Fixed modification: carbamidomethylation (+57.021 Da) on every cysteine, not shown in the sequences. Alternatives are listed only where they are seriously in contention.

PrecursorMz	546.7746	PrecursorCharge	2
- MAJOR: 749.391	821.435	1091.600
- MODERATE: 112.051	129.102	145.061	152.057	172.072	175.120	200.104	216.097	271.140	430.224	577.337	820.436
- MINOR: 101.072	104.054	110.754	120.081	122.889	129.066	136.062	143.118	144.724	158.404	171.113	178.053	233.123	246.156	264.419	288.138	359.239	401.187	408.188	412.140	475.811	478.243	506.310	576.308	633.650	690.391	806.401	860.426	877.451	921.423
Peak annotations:
y1: 175.120
y2: 246.156
y3: 359.239
y4: 506.310
y5: 577.337
y7: 749.391
y8: 877.451
b2: 145.061
b3: 216.097
y8-NH3: 860.426
y8-H2O++: 430.224
imm(Q): 101.072
imm(F): 120.081
Putative peptide: SGAQGDAFLAR
Reliability: confident, 99%
Close rivals: none found
Modifications: none
Mass error: -1.2 ppm
Intensity explained: 35%
Bonds covered: 8 of 10
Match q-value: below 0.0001
Protein match: N-succinylglutamate 5-semialdehyde dehydrogenase (astD, Q7ADE6)
Protein positions: 287-297
Protein's organism: Escherichia coli
Residues the ladder does not order: S1-G2, G5-D6

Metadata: The sample comes from Escherichia coli. Enzymatic digestion was performed using trypsin. The instrument in this experiment was Q Exactive Plus. Fragment peaks have been charge-reduced to 1+ wherever their charge could be determined.